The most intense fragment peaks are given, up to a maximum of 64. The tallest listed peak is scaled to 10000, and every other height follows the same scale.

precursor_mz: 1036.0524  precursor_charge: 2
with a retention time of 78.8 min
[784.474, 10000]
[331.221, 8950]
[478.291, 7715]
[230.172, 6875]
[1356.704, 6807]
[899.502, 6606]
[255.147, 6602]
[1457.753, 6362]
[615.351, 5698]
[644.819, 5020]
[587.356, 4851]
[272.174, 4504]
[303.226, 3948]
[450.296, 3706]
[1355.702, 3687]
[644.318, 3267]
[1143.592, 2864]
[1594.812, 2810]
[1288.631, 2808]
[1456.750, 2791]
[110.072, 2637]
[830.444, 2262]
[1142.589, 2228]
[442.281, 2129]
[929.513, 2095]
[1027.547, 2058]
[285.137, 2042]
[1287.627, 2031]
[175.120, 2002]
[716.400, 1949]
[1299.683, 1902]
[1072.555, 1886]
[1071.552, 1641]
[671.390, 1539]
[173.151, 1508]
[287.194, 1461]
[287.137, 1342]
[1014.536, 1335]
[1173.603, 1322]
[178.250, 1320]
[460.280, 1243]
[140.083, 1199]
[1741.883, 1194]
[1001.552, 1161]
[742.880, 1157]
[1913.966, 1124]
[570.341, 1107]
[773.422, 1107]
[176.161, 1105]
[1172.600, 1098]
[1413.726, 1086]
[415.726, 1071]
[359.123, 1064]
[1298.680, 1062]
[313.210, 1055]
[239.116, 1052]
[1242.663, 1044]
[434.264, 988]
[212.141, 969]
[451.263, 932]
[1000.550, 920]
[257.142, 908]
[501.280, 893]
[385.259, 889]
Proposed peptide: [+229.1629]-TFHTGGVAGDDITQGLPR - 0.99
Elemental formula: C87[13C]4H144N25[15N]O29
Precursor error: +9.9 ppm
Bond coverage: 17 of 17
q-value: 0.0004
From protein: DNA-directed RNA polymerase subunit beta' (rpoC, Q250N9)
Species: Desulfitobacterium hafniense
Measured neutral mass: 2070.090 Da
Matched peaks: 110.072: immonium H, 175.120: y1, 230.172: tag ion, 239.116: internal HT, 255.147: y2-NH3, 257.142: internal FH-CO, 272.174: y2, 285.137: internal FH, 287.137: internal TQG, 303.226: a1, 331.221: b1, 359.123: internal AGDD, 385.259: y3, 442.281: y4, 450.296: a2, 460.280: b2-H2O, 478.291: b2, 570.341: y5, 587.356: a3, 615.351: b3, 644.318: b11(2+), 644.819: b11(2+) isotope, 671.390: y6, 716.400: b4, 773.422: b5, 784.474: y7, 830.444: b6, 899.502: y8, 929.513: b7, 1000.550: b8, 1001.552: b8 isotope, 1014.536: y9, 1027.547: prec-NH3(2+), 1071.552: y10, 1072.555: y10 isotope, 1142.589: y11, 1143.592: y11 isotope, 1172.600: b10, 1173.603: b10 isotope, 1287.627: b11, 1288.631: b11 isotope, 1298.680: y13, 1355.702: y14, 1456.750: y15

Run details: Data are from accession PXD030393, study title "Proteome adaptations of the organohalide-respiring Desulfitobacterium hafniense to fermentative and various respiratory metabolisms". Organism: Desulfitobacterium hafniense DCB-2. Recorded for this sample: strain: DCB-2; material: cells; extract: OFF-Gel peptide fraction; fraction: 04. Proteins were subjected to digestion with trypsin. Tandem mass spectra were obtained on Orbitrap Fusion Lumos by means of HCD fragmentation.